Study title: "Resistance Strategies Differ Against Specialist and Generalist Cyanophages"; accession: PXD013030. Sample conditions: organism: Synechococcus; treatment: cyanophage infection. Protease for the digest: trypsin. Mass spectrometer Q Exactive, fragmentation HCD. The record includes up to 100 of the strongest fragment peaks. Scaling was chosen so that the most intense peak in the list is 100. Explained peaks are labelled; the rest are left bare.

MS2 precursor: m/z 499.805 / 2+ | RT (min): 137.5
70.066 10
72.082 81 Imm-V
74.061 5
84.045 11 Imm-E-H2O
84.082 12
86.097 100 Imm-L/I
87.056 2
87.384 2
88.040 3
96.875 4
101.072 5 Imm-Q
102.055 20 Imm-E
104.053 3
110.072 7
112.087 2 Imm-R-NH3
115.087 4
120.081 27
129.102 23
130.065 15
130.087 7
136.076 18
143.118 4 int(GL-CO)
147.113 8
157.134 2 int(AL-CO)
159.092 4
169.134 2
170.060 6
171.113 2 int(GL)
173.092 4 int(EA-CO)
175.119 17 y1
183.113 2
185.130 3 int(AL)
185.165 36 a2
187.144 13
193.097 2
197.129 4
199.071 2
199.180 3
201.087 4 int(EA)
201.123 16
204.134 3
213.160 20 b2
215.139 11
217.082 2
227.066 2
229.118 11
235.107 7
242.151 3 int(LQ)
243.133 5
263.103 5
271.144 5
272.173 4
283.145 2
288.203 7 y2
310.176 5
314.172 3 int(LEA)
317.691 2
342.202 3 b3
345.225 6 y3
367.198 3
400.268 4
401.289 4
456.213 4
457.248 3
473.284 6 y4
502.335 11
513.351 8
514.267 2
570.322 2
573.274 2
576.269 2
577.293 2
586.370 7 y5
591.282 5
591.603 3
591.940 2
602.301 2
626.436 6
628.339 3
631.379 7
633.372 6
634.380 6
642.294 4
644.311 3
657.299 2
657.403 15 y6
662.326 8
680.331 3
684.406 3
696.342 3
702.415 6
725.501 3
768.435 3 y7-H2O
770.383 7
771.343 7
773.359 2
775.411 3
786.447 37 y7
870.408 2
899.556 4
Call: VLEALQGLR (prob. 0.99)
Modified residues: none
Elemental formula: C44H79N13O13
Theoretical neutral mass: 997.5920 Da
Explained intensity: 49%
Precursor neutral mass: 997.595 Da
Order not fixed by the main ion series: V1-L2
Looks chimeric with: EIQHTALAETLLR, charge 3, m/z 498.95; its peaks: 243.133 [b2], 401.289 [y3], 502.335 [y4], 631.379 [y5], 702.415 [y6]